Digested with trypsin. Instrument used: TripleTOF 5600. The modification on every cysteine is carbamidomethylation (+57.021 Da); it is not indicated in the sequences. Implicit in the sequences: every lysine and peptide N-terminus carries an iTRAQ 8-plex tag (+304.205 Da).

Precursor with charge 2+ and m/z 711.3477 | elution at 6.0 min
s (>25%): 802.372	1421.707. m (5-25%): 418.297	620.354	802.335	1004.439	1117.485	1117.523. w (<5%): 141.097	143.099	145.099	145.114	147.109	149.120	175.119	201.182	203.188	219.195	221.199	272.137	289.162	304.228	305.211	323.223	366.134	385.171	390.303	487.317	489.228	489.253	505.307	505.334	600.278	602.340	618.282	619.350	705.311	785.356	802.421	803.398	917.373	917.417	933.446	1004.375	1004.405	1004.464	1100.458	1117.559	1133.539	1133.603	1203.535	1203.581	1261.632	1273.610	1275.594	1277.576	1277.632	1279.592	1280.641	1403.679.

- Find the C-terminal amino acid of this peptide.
  R, arginine.

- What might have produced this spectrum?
  LSDPSEAENR [0.99]

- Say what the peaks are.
  175.119 -> y1, 272.137 -> y2-NH3, 289.162 -> y2, 305.211 -> intact tag, 385.171 -> PSEA internal, 390.303 -> a1, 418.297 -> b1, 487.317 -> b2-H2O, 505.334 -> b2, 600.278 -> y5-H2O, 602.340 -> b3-H2O, 618.282 -> y5, 620.354 -> b3, 705.311 -> y6, 785.356 -> y7-NH3, 802.372 -> y7, 1004.439 -> y9

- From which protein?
  DJ-1/PfpI domain-containing protein (Ahy_A07g037274, A0A445CI93), residues 377 to 386; it is shared, with other genes numbering 1.

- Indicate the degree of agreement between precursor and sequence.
  Expected m/z 711.3623; deviation -20.6 ppm.

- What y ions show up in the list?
  y1, y2, y5, y6, y7 and y9.

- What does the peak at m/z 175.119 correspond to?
  The peak at m/z 175.119 comes from y1, that is, the last residue (R), charge 1+.